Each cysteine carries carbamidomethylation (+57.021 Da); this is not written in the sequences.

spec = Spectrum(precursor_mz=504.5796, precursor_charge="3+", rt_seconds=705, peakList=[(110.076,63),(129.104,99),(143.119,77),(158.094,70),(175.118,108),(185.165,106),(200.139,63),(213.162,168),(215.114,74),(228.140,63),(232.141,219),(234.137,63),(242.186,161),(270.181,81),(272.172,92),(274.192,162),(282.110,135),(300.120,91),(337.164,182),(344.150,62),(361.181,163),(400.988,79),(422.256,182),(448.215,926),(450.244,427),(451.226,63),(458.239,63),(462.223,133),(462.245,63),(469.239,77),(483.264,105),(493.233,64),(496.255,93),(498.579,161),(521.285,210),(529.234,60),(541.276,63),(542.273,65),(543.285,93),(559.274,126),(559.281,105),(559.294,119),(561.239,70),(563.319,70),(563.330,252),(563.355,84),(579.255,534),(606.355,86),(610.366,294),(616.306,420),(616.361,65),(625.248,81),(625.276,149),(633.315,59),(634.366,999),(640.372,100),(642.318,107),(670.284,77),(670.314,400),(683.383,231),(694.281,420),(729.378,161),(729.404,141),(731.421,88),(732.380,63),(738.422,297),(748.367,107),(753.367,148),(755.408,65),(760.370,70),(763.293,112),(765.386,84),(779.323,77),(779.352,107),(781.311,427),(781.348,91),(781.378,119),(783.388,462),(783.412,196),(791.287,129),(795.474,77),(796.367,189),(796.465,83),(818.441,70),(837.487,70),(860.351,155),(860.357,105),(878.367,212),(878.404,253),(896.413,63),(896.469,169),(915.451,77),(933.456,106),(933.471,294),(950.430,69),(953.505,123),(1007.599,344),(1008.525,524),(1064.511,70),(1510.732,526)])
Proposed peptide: AGAHIIAPSDMSEGR
ID confidence: very strong
Chemical formula: C62H102N20O22S; Error: -1.9 ppm; Share of listed intensity explained: 39%; Bonds covered: 11 of 14; Observed mass: 1510.717 Da; Residues the ladder does not order: A1-H4
Fragment assignments:
158.094: y1-NH3
175.118: y1
215.114: y2-NH3
232.141: y2
282.110: internal PSD-H2O
300.120: internal PSD
337.164: b4
344.150: y3-NH3
361.181: y3
448.215: y4
450.244: b5
458.239: b10-H2O++
498.579: parent-H2O+++
561.239: y5-H2O
563.330: b6
579.255: y5
616.361: b7-H2O
634.366: b7
694.281: y6
731.421: b8
763.293: y7-H2O
781.311: y7
818.441: b9
860.357: y8-H2O
878.367: y8
915.451: b10-H2O
933.471: b10
1064.511: b11

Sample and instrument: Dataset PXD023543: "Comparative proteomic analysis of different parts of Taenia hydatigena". Source species: Taenia hydatigena. Cleavage enzyme: trypsin. Spectra from TripleTOF 5600.